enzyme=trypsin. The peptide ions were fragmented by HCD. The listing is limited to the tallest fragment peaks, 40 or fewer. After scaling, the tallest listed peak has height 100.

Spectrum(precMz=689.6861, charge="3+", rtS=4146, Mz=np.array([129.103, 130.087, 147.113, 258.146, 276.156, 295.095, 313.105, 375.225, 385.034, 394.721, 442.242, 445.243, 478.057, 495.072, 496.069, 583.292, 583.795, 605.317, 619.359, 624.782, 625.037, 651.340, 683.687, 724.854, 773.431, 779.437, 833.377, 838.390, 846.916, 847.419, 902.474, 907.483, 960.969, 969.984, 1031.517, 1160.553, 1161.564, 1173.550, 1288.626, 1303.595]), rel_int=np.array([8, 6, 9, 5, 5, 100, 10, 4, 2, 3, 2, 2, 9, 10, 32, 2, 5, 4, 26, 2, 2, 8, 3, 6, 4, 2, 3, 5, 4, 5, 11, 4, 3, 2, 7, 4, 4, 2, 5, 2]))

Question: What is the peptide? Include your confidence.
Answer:
#1 TYRVVPGEEEQKFEVEK | 0.99

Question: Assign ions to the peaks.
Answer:
619.359	b5
902.474	b8
147.113	y1
129.103	y1-H2O
651.340	y5
1031.517	b9
130.087	y1-NH3
724.854	y12^2
258.146	y2-H2O
1288.626	b11
847.419	b14^2 isotope
276.156	y2
1161.564	b10 isotope
1160.553	b10
375.225	y3
907.483	y7
846.916	b14^2
773.431	b7
683.687	p-H2O^3
960.969	b16^2
445.243	y7-H2O^2
779.437	y6
583.292	y9^2

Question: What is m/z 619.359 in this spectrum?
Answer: m/z 619.359 is b5: the first 5 residues (TYRVV), charge 1+.

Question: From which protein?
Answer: Tissue-type plasminogen activator (PLAT, P00750), residues 375 to 391.

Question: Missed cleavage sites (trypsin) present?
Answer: The count is 2, after R3 and K12.